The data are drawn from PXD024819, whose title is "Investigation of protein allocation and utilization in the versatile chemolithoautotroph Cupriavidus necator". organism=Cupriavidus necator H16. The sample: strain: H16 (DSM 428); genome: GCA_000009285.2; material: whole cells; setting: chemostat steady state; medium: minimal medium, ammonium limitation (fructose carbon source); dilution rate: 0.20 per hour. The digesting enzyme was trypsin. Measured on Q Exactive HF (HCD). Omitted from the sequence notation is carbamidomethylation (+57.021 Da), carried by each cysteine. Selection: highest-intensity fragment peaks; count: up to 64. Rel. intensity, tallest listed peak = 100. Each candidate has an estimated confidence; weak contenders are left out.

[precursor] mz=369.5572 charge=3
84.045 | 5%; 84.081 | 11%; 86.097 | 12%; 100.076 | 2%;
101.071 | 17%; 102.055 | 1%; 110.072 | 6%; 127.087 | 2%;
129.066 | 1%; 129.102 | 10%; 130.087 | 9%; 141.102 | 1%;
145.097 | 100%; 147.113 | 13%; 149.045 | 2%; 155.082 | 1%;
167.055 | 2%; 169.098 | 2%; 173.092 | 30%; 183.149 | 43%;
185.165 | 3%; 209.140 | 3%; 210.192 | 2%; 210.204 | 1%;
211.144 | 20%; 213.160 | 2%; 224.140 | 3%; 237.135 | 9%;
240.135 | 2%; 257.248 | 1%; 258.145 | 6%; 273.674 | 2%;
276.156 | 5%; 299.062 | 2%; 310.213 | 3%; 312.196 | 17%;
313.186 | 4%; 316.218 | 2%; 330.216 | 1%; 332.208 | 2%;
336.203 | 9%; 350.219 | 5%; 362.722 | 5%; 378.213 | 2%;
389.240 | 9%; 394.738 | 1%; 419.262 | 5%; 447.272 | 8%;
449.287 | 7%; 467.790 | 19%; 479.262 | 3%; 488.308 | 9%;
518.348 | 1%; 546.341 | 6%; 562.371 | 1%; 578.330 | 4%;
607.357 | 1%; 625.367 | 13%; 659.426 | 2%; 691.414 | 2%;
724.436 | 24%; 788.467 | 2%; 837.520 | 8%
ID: TAPIVHVLEK (prob. 99%)
Precursor mass error: +0.2 ppm
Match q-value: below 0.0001
Source protein: Cyclic nucleotide-binding domain-containing protein (hoxI, Q79IN9)
Residues: 75-84
Organism: Cupriavidus necator
Observed mass: 1105.650 Da
Labelled peaks: a2 (145.097); int(PI-CO) (183.149); b2 (173.092); y6 (724.436); int(PI) (211.144); y8^2 (467.790); y8^3 (312.196); y5 (625.367); y1 (147.113); imm. L/I (86.097); imm. K-NH3 (84.081); y1-H2O (129.102); y3 (389.240); int(VH) (237.135); y1-NH3 (130.087); y4 (488.308); int(VHV) (336.203); int(PIVH) (447.272); y7 (837.520); int(IVHV) (449.287); int(PIVHV) (546.341); y2-H2O (258.145); imm. H (110.072); y7^2 (419.262); y2 (276.156); y6^2 (362.722); imm. E-H2O (84.045); int(IVH) (350.219); y5^2 (313.186); int(VH-CO) (209.140); int(IV-CO) (185.165); int(PIV) (310.213); int(HVLE) (479.262); int(PIVHVL) (659.426); int(IV) (213.160); int(AP) (169.098); imm. E (102.055); b2-H2O (155.082); int(AP-CO) (141.102); y5-H2O (607.357)